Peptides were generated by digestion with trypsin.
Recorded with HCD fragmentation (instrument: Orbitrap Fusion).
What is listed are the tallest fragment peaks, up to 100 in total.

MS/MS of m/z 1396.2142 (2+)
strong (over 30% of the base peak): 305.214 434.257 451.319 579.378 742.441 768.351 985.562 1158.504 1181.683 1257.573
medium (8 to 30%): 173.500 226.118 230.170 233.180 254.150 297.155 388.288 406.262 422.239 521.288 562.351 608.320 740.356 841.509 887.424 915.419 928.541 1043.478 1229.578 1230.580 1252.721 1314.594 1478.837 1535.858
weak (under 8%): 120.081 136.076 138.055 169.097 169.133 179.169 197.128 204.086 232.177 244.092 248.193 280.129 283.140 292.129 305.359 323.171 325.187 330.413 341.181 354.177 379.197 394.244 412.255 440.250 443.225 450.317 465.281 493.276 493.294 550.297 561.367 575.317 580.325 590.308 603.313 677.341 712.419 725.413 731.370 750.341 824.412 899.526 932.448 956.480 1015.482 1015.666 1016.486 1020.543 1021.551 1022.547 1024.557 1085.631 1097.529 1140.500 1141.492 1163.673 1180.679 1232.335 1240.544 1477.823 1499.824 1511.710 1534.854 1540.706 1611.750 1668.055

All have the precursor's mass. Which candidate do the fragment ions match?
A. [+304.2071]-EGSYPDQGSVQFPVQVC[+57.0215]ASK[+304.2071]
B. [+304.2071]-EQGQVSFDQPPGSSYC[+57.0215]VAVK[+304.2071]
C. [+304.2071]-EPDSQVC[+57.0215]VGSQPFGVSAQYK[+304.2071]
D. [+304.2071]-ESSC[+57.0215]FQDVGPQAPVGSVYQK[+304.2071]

It's D: [+304.2071]-ESSC[+57.0215]FQDVGPQAPVGSVYQK[+304.2071]. For the b and y ions, the match counts are 2 for A, 2 for B, 3 for C and 19 for D.

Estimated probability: 99%
Labelled peaks: F immonium = 120.081 | Y immonium = 136.076 | int(AP) = 169.097 | int(PV-CO) = 169.133 | int(PV) = 197.128 | int(PQ) = 226.118 | int(QD) = 244.092 | int(VGP) = 254.150 | int(GPQ) = 283.140 | int(YQ) = 292.129 | int(PQA) = 297.155 | intact tag = 305.214 | int(APVG) = 325.187 | int(PVGS) = 341.181 | int(GPQA) = 354.177 | a1 = 406.262 | b1 = 434.257 | int(PVGSV) = 440.250 | y1 = 451.319 | int(PQAPV) = 493.276 | a2 = 493.294 | b2 = 521.288 | int(PQAPVG) = 550.297 | y2-H2O = 561.367 | y2-NH3 = 562.351 | y2 = 579.378 | a3 = 580.325 | b3-H2O = 590.308 | int(PVGSVY) = 603.313 | b3 = 608.320 | y3-NH3 = 725.413 | a4 = 740.356 | y3 = 742.441 | b4-H2O = 750.341 | b4 = 768.351 | y4 = 841.509 | a5 = 887.424 | b5 = 915.419 | y5 = 928.541 | y6 = 985.562 | a6 = 1015.482 | a6 iso1 = 1016.486 | b6 = 1043.478 | b7-H2O = 1140.500 | b7 = 1158.504 | y8-H2O = 1163.673 | y8 = 1181.683 | a8 = 1229.578 | a8 iso1 = 1230.580 | b8-NH3 = 1240.544 | y9 = 1252.721 | b8 = 1257.573 | b9 = 1314.594 | y11 = 1477.823 | y11 iso1 = 1478.837 | y12 = 1534.854